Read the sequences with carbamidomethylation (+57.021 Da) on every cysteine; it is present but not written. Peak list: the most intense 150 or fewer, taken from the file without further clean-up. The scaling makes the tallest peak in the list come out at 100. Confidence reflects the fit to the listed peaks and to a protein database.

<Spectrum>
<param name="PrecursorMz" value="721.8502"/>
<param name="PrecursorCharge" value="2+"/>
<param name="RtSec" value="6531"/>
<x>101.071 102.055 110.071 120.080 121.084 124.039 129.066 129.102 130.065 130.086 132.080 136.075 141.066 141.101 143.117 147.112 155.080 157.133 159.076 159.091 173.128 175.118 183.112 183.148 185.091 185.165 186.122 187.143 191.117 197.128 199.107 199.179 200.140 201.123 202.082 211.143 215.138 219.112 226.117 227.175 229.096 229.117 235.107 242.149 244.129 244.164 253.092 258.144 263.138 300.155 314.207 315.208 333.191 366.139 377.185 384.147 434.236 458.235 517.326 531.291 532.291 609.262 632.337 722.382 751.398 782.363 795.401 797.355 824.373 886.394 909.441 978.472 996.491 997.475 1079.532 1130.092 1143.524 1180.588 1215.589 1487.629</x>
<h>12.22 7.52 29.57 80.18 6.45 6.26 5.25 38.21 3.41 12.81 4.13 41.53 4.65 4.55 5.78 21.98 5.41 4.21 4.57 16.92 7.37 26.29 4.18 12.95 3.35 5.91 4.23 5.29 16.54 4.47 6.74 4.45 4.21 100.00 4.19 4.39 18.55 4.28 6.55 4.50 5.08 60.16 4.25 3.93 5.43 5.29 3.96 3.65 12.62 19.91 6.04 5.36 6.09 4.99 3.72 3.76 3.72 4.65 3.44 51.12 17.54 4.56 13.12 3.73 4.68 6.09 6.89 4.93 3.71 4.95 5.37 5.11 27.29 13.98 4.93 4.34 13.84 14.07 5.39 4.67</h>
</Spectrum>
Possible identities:
1. DIAFSNYTPTWK: high, 99%
Modified residues: none | Calculated mass: 1441.6878 Da | Intensity explained: 57% | From protein: CYP17A (MEDL_9978, A0A8S3QHW3) | Location: 138-149 | Residues the ladder does not order: D1-I2, F4-S5
Assignments: [(120.08, "imm F"), (121.08, "imm F iso1"), (129.10, "y1-H2O"), (130.09, "y1-NH3"), (136.08, "imm Y"), (147.11, "y1"), (159.09, "imm W"), (191.12, "internal AF-CO"), (199.11, "internal TP"), (201.12, "a2"), (202.08, "internal SN"), (219.11, "internal AF"), (229.12, "b2"), (235.11, "internal FS"), (300.16, "b3"), (333.19, "y2"), (434.24, "y3"), (531.29, "y4"), (532.29, "y4 iso1"), (632.34, "y5"), (795.40, "y6"), (909.44, "y7"), (978.47, "y8-H2O")]

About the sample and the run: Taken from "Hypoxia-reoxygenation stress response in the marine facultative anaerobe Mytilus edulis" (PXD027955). Sample organism: Mytilus edulis. Recorded for this sample: material: digestive gland mitochondria; extract: phosphoprotein enrichment; treatment: normoxic control. Enzyme used for proteolysis: trypsin. The experiment used Q Exactive as its mass spectrometer.